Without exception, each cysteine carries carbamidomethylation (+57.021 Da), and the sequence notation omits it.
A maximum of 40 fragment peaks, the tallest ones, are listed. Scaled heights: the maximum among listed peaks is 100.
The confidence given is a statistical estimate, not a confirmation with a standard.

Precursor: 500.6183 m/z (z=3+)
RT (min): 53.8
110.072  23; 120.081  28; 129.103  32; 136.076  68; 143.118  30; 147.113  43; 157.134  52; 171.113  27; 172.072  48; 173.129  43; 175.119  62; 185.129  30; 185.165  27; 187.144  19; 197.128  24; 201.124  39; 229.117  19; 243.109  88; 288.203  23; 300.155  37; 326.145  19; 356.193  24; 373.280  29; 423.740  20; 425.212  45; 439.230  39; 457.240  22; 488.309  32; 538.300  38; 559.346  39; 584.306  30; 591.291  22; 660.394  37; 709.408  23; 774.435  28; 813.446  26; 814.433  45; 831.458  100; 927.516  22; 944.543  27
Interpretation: NGAITVLGNTADLIK
Chance of being right: 99%
Modified residues: none; Chemical formula: C65H114N18O22; Monoisotopic mass: 1498.8355 Da; Mass error: -1.6 ppm; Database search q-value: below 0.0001; Species: Frankia alni
Labelled peaks: y1-H2O 129.103, int LG-CO 143.118, y1 147.113, int AI-CO 157.134, int LG 171.113, b2 172.072, int TV-CO 173.129, int AI 185.129, y3++ 187.144, int TV 201.124, int DL 229.117, b3 243.109, int ADL 300.155, b4 356.193, y3 373.280, b5-H2O 439.230, b5 457.240, y4 488.309, b6-H2O 538.300, y5 559.346, y6 660.394, y7 774.435, y8-H2O 813.446, y8-NH3 814.433, y8 831.458, y9-NH3 927.516, y9 944.543

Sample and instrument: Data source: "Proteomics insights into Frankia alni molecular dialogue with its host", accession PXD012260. The specimen is from Frankia alni ACN14a. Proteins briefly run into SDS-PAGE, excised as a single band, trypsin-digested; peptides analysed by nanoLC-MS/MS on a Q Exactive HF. Sample conditions: strain: ACN14a. The digestion used trypsin.